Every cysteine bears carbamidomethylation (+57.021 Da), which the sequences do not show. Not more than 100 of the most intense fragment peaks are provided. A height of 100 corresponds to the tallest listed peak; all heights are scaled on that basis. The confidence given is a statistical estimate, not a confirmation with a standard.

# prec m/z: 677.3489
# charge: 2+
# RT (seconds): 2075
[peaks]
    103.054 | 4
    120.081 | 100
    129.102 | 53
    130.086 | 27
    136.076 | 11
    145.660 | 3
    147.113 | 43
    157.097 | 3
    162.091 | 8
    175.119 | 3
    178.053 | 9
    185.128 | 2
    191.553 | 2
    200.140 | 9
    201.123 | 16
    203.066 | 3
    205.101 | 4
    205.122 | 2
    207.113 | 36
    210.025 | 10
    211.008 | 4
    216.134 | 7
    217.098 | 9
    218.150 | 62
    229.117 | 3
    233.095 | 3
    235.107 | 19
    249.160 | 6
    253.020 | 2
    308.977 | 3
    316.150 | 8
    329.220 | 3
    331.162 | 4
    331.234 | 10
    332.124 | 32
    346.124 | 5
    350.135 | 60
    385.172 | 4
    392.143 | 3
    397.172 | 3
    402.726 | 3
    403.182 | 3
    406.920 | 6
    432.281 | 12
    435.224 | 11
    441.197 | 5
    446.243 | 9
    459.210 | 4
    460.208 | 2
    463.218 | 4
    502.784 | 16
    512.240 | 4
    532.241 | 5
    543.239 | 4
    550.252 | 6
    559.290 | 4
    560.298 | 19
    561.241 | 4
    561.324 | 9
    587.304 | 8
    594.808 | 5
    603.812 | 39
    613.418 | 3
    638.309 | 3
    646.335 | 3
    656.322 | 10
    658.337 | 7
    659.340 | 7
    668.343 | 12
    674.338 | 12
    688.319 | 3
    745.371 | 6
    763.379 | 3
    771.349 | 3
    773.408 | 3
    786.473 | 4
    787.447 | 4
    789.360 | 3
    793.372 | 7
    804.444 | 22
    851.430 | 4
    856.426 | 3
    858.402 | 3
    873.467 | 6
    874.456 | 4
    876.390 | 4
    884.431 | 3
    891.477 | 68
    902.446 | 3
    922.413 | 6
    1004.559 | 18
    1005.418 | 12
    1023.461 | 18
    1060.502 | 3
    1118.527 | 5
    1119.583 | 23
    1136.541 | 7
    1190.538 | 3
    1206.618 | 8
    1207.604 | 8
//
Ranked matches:
1) FSDLSKDETIAK [high]
Modified residues: none; Share of listed intensity explained: 79%; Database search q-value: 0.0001; Precursor neutral mass: 1352.683 Da; Order taken from the database: K6-D7
Fragment annotation:
- F immonium, 120.081
- y1-H2O, 129.102
- y1-NH3, 130.086
- y1, 147.113
- int IA, 185.128
- y2-H2O, 200.140
- y2-NH3, 201.123
- int SD, 203.066
- a2, 207.113
- int SK, 216.134
- b2-H2O, 217.098
- y2, 218.150
- int DL, 229.117
- b2, 235.107
- int SDL, 316.150
- int LSK, 329.220
- b6-NH3²⁺, 331.162
- y3, 331.234
- b3-H2O, 332.124
- int DET, 346.124
- b3, 350.135
- y7²⁺, 402.726
- int SDLS, 403.182
- y4, 432.281
- a4, 435.224
- y8²⁺, 446.243
- int DETI, 459.210
- b4, 463.218
- y9²⁺, 502.784
- b9²⁺, 512.240
- b5-H2O, 532.241
- b5, 550.252
- y10²⁺, 560.298
- y5, 561.324
- y11-H2O²⁺, 594.808
- y11²⁺, 603.812
- y6-H2O, 658.337
- p-H2O²⁺, 668.343
- b7, 793.372
- y7, 804.444
- y8-H2O, 873.467
- y8-NH3, 874.456
- y8, 891.477
- b8, 922.413
- y9, 1004.559
- b9, 1023.461
- b10-H2O, 1118.527
- y10, 1119.583
- b10, 1136.541
- y11, 1206.618

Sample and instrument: The proteins had been digested by trypsin. How were the spectra acquired? On Q Exactive, using HCD.